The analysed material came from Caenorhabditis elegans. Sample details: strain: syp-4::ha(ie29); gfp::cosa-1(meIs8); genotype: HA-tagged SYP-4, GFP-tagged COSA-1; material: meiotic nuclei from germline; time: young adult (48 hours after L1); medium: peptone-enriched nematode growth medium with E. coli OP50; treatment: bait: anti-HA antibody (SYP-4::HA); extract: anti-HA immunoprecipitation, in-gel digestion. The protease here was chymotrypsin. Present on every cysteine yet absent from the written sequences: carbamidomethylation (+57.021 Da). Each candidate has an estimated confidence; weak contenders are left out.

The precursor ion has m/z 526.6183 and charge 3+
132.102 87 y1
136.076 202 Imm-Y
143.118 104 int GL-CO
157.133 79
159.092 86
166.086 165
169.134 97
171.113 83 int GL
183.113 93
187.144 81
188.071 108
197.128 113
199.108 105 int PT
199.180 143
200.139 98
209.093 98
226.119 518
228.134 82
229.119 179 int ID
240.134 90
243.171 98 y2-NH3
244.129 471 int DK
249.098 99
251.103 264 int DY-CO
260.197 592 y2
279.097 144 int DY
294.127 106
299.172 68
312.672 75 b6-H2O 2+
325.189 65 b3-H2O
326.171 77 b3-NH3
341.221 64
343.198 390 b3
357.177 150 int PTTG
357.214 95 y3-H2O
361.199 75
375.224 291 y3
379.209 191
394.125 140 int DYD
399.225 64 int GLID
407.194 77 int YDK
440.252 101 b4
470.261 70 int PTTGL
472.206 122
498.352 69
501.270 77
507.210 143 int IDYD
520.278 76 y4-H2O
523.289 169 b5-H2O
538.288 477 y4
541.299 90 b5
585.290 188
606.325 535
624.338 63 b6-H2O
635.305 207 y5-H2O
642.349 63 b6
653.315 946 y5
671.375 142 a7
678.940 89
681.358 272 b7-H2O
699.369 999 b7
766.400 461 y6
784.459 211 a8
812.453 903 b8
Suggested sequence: KVDPTTGLIDYDKL - 0.98
Modified residues: none
Precursor mass error: -1.1 ppm
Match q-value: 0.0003
Protein: Serine hydroxymethyltransferase (mel-32, P50432)
Position in protein: 199-212
Measured neutral mass: 1576.833 Da
Order taken from the database: K1-D3